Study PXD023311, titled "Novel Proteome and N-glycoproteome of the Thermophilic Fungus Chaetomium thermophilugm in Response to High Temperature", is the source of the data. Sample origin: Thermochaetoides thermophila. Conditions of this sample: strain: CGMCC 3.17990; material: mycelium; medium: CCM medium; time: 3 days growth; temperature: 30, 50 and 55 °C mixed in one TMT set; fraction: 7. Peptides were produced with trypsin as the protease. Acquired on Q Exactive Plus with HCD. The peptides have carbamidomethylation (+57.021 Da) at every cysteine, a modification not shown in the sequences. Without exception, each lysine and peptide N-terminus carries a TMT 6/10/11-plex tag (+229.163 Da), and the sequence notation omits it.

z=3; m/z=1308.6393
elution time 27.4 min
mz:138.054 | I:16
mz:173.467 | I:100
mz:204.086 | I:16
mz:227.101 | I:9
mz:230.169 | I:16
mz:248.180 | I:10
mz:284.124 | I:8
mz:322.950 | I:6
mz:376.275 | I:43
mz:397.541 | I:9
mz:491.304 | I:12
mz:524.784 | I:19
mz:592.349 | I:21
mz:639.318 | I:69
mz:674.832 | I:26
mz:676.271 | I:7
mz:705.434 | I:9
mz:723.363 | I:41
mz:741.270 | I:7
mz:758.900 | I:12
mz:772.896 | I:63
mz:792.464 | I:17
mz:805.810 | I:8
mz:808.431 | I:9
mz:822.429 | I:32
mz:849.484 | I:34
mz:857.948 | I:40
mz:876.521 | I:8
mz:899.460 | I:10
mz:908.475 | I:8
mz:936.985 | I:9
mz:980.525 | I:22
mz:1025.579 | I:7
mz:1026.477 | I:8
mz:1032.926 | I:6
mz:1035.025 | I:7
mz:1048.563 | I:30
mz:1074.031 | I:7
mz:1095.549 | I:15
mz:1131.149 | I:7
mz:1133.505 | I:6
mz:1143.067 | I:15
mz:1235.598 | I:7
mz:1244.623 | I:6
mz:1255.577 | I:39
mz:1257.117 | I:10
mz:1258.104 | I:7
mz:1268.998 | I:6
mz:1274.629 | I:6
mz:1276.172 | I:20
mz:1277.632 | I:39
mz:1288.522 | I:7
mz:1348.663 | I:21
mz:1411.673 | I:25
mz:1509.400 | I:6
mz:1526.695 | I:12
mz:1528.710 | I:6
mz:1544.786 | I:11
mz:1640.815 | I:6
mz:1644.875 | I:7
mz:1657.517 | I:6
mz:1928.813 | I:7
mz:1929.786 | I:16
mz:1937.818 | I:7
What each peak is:
376.275 → y1
491.304 → y2
592.349 → y3
705.434 → y4
792.464 → y5
849.484 → y6
980.525 → y7
1095.549 → y8
1255.577 → y9
1411.673 → y11
1526.695 → y12
1026.477 → y17++
876.521 → b5
1048.563 → b7
524.784 → b7++
1277.632 → b9
639.318 → b9++
1348.663 → b10
674.832 → b10++
723.363 → b11++
1544.786 → b12
772.896 → b12++
822.429 → b13++
857.948 → b14++
908.475 → b15++
936.985 → b16++
1143.067 → b20++
1257.117 → b22++
899.460 → b15-H2O++
227.101 → internal PE
284.124 → internal DAP
230.169 → intact tag
Putative IDs: {"RLETFGDNDAPVVATGPEGEIDGVCDMGSLTDK": 0.99}
Modifications: only the fixed ones
Calculated monoisotopic mass: 3922.8970 Da
Explained intensity: 67%
Bond coverage: 22 of 32
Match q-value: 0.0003
From protein: 3-phytase (CTHT_0069970, G0SHG8)
Protein's organism: Chaetomium thermophilum